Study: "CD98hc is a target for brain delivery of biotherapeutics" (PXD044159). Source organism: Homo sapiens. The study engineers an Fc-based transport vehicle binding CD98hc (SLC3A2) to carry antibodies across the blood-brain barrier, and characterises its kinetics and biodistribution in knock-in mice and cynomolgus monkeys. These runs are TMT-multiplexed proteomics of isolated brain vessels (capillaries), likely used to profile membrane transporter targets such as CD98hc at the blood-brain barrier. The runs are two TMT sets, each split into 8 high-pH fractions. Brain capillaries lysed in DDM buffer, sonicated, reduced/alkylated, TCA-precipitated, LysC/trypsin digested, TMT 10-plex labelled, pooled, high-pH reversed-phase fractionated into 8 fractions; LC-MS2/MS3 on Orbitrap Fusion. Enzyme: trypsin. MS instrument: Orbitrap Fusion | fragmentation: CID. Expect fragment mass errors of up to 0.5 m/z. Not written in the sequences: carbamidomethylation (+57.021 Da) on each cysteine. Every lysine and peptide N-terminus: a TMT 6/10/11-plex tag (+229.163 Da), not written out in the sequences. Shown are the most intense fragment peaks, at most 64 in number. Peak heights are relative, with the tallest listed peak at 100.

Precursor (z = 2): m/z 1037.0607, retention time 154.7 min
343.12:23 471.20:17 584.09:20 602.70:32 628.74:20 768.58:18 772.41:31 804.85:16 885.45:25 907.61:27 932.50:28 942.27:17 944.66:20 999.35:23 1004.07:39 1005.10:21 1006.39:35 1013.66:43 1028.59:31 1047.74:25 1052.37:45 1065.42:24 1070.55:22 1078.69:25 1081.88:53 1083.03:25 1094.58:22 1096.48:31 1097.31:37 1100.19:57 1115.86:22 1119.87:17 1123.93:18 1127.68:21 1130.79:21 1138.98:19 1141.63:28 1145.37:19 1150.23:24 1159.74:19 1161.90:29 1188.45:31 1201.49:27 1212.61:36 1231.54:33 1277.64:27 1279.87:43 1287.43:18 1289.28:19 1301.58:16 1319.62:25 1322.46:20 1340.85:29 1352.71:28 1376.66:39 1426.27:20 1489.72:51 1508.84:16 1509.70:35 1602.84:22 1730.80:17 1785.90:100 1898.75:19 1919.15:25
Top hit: LQLGMLQQAQCGLDLR
Confidence: 99%
Molecular formula: C85[13C]4H154N25[15N]O26S2; Theoretical neutral mass: 2072.1074 Da; Precursor error: -0.2 ppm; Protein: Sushi repeat-containing protein SRPX (SRPX, P78539); Residues: 357-372; Taxon: Homo sapiens; Neutral mass: 2072.107 Da; Residues whose order the peaks leave open: G4-M5, C11-D14
Labelled peaks:
  932.50 y8
  1188.45 y10
  1301.58 y11
  1489.72 y13
  1602.84 y14
  1730.80 y15
  343.12 b1
  471.20 b2
  772.41 b5
  885.45 b6
  1013.66 b7
  1141.63 b8
  1212.61 b9
  1340.85 b10
  1785.90 b14
  1898.75 b15